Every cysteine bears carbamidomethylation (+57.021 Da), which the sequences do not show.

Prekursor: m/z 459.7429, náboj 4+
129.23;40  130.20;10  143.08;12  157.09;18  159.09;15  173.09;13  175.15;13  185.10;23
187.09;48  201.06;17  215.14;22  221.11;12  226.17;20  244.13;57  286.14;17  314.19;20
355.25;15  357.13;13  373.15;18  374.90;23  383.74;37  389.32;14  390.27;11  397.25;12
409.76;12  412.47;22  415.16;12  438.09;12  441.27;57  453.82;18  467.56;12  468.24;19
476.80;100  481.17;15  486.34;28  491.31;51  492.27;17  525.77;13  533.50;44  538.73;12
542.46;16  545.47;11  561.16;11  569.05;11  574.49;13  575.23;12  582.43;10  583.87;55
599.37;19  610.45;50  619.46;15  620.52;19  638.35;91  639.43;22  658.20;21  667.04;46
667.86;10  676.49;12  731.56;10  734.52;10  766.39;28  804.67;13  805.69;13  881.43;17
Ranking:
* LGDAELATLADKFTQSR, 0.99
Modified residues: none; Formula: C79H130N22O28; Calculated mass: 1834.9425 Da; Precursor mass error: +0.0 ppm; Share of listed intensity explained: 40%; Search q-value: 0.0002; Order not shown by the fragments: L1-D3, Q15-S16
Fragment ions: 476.80 [y8^2+] | 638.35 [y5] | 441.27 [y7^2+] | 583.87 [y10^2+] | 491.31 [y4] | 533.50 [y9^2+] | 766.39 [y6] | 486.34 [b5] | 639.43 [y5 iso1] | 599.37 [b6] | 881.43 [y7] | 492.27 [y4 iso1] | 286.14 [b3] | 619.46 [y11^2+] | 175.15 [y1] | 357.13 [b4] | 390.27 [y3]

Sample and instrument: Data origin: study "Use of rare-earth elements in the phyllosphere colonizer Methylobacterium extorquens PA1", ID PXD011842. Organism(s): Methylorubrum extorquens PA1. Sample conditions: strain: PA1; material: bacterial cells. Proteolysis: trypsin. Instrument: Orbitrap Fusion (fragmentation by HCD). Expect fragment mass errors of up to 0.5 m/z.